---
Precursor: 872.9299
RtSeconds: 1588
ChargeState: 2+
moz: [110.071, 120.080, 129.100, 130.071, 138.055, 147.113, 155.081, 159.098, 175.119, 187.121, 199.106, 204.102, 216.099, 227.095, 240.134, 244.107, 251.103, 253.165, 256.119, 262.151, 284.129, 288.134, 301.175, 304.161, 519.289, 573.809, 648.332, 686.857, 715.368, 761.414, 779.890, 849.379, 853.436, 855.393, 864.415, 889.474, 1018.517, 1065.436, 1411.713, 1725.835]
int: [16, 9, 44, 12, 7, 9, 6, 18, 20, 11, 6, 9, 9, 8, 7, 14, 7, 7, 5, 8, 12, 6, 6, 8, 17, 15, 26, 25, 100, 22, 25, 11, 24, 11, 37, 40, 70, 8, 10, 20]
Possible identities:
  WEGPEKEQIESAVSR, probability 0.99
Modified residues: none
Chemical formula: C75H117N21O27
Bonds covered: 11 of 14
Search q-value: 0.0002
Observed mass: 1743.845 Da
Labelled peaks:
155.08: internal GP
175.12: y1
262.15: y2
288.13: a2
519.29: y5
573.81: y10++
648.33: y6
686.86: y12++
715.37: y13++
761.41: y7
779.89: y14++
864.42: precursor-NH3++
889.47: y8
1018.52: y9
1411.71: y13-H2O

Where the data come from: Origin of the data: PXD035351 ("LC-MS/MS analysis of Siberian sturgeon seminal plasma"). The analysed material came from Acipenser baerii. Sample details: material: seminal plasma; treatment: LH-RH injection. Enzyme used for proteolysis: trypsin. Acquired on Orbitrap Exploris 480.